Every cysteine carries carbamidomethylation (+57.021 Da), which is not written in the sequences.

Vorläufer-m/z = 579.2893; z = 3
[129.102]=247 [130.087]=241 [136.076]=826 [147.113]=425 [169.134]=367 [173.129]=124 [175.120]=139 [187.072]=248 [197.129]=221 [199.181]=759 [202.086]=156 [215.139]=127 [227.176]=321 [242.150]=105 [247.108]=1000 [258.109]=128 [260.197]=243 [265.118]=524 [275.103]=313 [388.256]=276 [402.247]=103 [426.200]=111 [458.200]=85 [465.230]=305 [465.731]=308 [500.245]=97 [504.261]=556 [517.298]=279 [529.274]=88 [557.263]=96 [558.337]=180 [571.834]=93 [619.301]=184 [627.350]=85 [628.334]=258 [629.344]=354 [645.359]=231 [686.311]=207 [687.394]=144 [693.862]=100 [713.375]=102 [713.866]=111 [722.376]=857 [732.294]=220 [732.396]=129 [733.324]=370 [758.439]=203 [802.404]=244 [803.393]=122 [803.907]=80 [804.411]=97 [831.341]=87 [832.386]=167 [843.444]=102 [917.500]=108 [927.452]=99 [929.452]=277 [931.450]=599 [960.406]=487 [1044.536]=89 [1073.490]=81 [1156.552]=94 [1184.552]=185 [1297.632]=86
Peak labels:
ion	m/z
y1-H2O	129.102
y1-NH3	130.087
imm(Y)	136.076
y1	147.113
int(GE)	187.072
int(IQ)	242.150
int(QE)	258.109
y2	260.197
a2	265.118
b2-H2O	275.103
y4	388.256
int(GEDR)	458.200
int(EDRV)	500.245
y5	517.298
y10 2+	571.834
y6-H2O	627.350
y6-NH3	628.334
y11 2+	629.344
y6	645.359
y12 2+	693.862
y13-H2O 2+	713.375
y13-NH3 2+	713.866
y13 2+	722.376
b6-H2O	732.294
y7	758.439
y14 2+	803.907
y14 2+ 13C	804.411
b8-H2O	960.406
b9-H2O	1073.490
Top candidate: EYGEDRVEIQEGAIK
Conf.: 0.99
Modified residues: none; Chemical formula: C74H118N20O28; Precursor mass error: +2.1 ppm; Intensity explained: 47%; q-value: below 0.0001; Measured neutral mass: 1734.846 Da

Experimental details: The enzyme used for digestion was trypsin. Fragmented by HCD.